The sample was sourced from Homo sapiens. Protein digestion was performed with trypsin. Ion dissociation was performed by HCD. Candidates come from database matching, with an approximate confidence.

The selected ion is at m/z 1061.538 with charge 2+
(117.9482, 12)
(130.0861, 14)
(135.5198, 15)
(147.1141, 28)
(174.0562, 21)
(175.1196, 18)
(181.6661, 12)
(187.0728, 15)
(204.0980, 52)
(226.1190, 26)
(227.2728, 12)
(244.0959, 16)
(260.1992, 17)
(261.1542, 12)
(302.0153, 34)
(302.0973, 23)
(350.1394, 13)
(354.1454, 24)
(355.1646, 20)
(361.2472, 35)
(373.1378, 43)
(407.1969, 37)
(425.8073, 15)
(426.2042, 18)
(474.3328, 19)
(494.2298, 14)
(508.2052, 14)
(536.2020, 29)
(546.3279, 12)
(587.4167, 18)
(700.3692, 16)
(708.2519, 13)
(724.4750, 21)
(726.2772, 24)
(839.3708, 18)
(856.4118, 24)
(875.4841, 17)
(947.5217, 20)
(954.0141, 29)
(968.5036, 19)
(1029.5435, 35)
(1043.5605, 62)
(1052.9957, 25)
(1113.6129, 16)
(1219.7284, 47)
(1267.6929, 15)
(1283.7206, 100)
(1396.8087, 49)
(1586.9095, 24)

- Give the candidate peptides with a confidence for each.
  1) ADGEYW[+3.9949]LGLQNM[+15.9949]HLLTLK (probable)

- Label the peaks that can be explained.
  y1-NH3 at 130.0861, y1 at 147.1141, b2 at 187.0728, b3 at 244.0959, y2 at 260.1992, internal-GEY at 350.1394, internal-YW[+3.9949] at 354.1454, y3 at 361.2472, b4 at 373.1378, y4 at 474.3328, a5 at 508.2052, b5 at 536.2020, y5 at 587.4167, y6 at 724.4750, b6 at 726.2772, b7 at 839.3708, y14^2 at 875.4841, y16^2 at 968.5036, prec-CH4SO^2 at 1029.5435, y9 at 1113.6129, y11-CH4SO at 1219.7284, y11 at 1283.7206, y12 at 1396.8087

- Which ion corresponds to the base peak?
  The peak at m/z 1283.7206 belongs to y11, i.e. the last 11 residues (GLQNMHLLTLK), charge 1+.

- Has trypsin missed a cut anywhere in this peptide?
  The peptide contains none.

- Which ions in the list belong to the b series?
  b2, b3, b4, b5, b6 and b7.